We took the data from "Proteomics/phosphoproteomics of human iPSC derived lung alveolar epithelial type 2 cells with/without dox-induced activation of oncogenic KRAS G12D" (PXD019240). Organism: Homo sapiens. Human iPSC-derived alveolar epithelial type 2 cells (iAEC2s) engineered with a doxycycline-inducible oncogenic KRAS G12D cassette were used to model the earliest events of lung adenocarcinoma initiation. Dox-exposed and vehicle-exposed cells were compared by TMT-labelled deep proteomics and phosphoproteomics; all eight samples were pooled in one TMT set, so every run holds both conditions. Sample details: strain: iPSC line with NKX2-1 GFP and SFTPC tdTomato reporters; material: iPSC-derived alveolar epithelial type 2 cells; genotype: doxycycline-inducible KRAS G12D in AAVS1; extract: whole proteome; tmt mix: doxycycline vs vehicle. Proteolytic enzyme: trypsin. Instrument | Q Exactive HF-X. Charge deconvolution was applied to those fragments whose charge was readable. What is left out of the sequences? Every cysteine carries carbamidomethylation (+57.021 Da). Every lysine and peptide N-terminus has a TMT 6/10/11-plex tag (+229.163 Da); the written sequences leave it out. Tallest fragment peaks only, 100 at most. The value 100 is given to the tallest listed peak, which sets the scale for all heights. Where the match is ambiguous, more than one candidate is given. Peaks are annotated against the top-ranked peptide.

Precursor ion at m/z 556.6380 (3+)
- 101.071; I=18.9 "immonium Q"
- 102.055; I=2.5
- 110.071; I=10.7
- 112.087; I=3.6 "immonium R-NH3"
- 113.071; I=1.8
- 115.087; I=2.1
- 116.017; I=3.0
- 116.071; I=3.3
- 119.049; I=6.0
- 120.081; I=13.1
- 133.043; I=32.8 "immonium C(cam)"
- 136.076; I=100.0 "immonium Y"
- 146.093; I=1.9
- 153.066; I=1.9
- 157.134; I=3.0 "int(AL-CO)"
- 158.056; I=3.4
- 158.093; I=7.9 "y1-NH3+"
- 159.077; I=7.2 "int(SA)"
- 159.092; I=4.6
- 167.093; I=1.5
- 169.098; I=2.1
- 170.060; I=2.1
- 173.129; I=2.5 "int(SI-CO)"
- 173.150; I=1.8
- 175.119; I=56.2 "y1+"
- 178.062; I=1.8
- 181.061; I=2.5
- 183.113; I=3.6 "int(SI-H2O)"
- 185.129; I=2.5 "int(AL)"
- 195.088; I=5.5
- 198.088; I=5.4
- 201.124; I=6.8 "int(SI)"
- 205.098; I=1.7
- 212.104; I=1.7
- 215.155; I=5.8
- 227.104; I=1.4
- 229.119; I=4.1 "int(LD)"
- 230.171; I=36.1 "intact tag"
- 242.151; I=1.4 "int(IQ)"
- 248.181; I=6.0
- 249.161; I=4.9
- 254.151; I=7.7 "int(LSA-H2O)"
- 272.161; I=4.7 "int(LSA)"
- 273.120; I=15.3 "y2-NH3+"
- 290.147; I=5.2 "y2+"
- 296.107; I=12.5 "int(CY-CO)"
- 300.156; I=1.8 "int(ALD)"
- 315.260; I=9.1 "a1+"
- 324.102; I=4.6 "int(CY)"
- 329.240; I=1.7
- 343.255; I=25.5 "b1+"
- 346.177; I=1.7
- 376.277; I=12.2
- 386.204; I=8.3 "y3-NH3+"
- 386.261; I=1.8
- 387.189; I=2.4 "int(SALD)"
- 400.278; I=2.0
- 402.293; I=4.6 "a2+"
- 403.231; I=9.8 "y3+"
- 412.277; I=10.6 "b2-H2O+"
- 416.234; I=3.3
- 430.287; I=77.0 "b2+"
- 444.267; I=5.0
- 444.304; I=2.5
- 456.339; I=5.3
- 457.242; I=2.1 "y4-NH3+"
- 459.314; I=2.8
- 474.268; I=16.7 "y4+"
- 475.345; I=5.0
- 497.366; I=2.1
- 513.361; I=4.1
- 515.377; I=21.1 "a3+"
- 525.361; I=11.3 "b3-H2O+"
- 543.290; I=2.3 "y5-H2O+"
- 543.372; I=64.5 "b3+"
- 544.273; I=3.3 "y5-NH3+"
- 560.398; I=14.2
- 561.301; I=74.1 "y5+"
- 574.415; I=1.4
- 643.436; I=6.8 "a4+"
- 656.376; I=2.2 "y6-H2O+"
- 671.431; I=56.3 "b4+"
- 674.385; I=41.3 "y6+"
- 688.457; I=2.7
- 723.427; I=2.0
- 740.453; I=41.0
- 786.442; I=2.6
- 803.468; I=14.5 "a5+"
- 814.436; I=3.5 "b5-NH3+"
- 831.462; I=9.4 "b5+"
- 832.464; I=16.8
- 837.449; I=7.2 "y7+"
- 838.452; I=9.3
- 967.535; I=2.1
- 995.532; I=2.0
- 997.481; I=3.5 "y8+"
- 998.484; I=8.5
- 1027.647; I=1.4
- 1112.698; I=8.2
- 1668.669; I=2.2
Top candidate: LSIQCYLSALDR
How sure: 0.99
Modifications: only the fixed ones
Chemical formula: C70[13C]4H123N18[15N]O22S
Matched intensity: 76%
Protein match: Hydroxymethylglutaryl-CoA synthase, cytoplasmic (HMGCS1, Q01581)
Position in protein: 220-231
Protein's organism: Homo sapiens
Precursor neutral mass: 1666.892 Da